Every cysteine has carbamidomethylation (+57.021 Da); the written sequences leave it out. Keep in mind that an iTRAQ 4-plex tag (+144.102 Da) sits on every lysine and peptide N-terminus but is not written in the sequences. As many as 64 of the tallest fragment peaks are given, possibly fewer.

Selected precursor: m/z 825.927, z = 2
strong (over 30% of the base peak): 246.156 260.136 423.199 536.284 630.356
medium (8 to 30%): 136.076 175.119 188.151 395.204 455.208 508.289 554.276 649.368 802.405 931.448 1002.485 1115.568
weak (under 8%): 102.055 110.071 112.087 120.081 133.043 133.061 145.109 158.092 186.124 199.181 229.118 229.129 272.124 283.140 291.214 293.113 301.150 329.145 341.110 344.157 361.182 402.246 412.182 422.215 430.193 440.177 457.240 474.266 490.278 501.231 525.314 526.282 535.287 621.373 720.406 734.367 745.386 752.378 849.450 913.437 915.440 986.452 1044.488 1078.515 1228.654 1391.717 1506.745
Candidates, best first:
  DYLLAEGDGVLDAR	99%
Mods: only the fixed ones
Molecular formula: C69[13C]3H115N18[15N]O25
Theoretical neutral mass: 1649.8383 Da
Bonds covered: 13 of 13
Protein's organism: Mus musculus
Stretches of unproven order: none
Ions assigned:
246.16 y2
423.20 b2
536.28 b3
260.14 b1
630.36 y6
508.29 a3
1002.49 y10
1115.57 y11
175.12 y1
802.41 y8
649.37 b4
395.20 a2
931.45 y9
136.08 immonium Y
229.13 y2-NH3
1228.65 y12
158.09 y1-NH3
720.41 b5
621.37 a4
1391.72 y13
361.18 y3
344.16 y3-NH3
145.11 tag ion
457.24 y4-NH3
849.45 b6
1078.52 b9
745.39 y7
474.27 y4
229.12 internal-LD
913.44 y9-H2O
102.06 immonium E
272.12 internal-DGV
329.15 internal-GDGV
112.09 immonium R-NH3

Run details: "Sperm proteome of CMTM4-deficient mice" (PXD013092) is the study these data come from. Taxonomy: Mus musculus. The sample: material: sperm; itraq mix: Cmtm4 knockout and wild type. Proteins were subjected to digestion with trypsin. Acquisition instrument: Q Exactive.